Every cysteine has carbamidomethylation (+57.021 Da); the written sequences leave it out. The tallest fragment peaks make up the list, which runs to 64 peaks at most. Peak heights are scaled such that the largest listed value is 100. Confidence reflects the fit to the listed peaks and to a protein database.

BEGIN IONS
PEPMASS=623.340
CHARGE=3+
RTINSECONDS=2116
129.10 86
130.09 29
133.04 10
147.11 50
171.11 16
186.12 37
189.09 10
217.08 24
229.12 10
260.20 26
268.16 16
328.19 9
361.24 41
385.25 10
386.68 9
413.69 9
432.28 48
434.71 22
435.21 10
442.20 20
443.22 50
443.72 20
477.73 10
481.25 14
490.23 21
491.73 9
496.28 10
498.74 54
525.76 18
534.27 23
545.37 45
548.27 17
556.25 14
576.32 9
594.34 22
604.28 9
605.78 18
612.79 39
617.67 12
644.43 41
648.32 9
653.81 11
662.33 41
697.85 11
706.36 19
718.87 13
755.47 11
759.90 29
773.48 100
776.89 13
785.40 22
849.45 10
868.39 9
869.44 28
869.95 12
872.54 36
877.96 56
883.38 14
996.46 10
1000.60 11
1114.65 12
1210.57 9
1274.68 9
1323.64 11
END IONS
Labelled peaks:
147.11,y1
260.20,y2
361.24,y3
432.28,y4
545.37,y5
644.43,y6
773.48,y7
872.54,y8
1000.60,y9
1114.65,y10
1274.68,y11
706.36,y12^2
785.40,y14^2
849.45,y15^2
877.96,y16^2
171.11,b2
594.34,b6
434.71,b8^2
996.46,b9
498.74,b9^2
548.27,b10^2
612.79,b11^2
1323.64,b12
662.33,b12^2
718.87,b13^2
129.10,y1-18
130.09,y1-17
755.47,y7-18
697.85,y12-17^2
776.89,y14-17^2
869.44,y16-17^2
576.32,b6-18
490.23,b9-17^2
604.28,b11-17^2
653.81,b12-17^2
617.67,prec-17^3
186.12,internal GK
229.12,internal VE
328.19,internal VEV
385.25,internal VIAT
133.04,Imm-C(cam)
Likeliest peptide: IGKGTHCNQVEVIATLK
ID confidence: very high, 99%
Next best: n/a
PTMs: only the fixed ones; Chemical formula: C80H138N24O25S; Explained intensity: 75%; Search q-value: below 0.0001; Termini: one end was not made by the enzyme; Residues the ladder does not order: G4-T5

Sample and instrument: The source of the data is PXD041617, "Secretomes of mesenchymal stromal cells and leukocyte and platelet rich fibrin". organism=Homo sapiens. Sample details: material: L-PRF conditioned medium; extract: conditioned medium, 3 kDa ultrafiltration. Enzymatic digestion was performed using trypsin. The spectra come from LTQ Orbitrap Elite, and fragmentation was by HCD.